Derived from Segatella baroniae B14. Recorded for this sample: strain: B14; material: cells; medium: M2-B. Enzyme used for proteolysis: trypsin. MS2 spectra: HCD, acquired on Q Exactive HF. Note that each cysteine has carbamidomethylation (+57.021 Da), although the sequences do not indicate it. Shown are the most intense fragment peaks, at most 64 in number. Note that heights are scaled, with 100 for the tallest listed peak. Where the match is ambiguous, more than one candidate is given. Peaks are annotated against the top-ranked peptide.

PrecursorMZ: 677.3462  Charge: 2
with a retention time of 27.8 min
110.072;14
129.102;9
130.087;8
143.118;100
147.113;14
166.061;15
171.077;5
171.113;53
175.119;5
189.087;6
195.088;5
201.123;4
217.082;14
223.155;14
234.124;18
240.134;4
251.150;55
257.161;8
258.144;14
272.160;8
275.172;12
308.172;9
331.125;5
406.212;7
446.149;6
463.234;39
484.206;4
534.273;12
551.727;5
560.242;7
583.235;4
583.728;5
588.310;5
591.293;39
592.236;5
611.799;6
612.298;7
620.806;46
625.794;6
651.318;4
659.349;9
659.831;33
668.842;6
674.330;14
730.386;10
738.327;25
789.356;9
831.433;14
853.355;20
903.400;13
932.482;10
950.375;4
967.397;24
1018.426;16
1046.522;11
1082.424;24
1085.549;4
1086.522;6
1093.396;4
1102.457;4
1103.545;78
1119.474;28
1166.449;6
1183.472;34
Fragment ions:
imm H 110.072
y1 175.119
a2 223.155
b2 251.150
y2-NH3 257.161
b3 308.172
y5 588.310
y12-H2O++ 611.799
y12-NH3++ 612.298
y12++ 620.806
y6 659.349
y7 730.386
y8 831.433
y9 932.482
y10 1046.522
y11-NH3 1086.522
y11 1103.545
Top hit: LHGNTTAAAENVR (confident)
Calculated monoisotopic mass: 1352.6797 Da | Precursor mass error: -1.3 ppm | Share of listed intensity explained: 30% | Bond coverage: 9 of 12 | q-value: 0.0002 | Species: Segatella baroniae | Neutral mass: 1352.678 Da | Residues whose order the peaks leave open: A9-V12
Another precursor seems to contribute: AVTDNDM(ox)GAGMQK, 2+, precursor 677.29. Ions: y1 147.113, b2 171.113, b3 272.160, y2 275.172, y3 406.212, y4 463.234, y5 534.273, y6 591.293, y7 738.327, y8 853.355, y9 967.397, y10 1082.424, y11 1183.472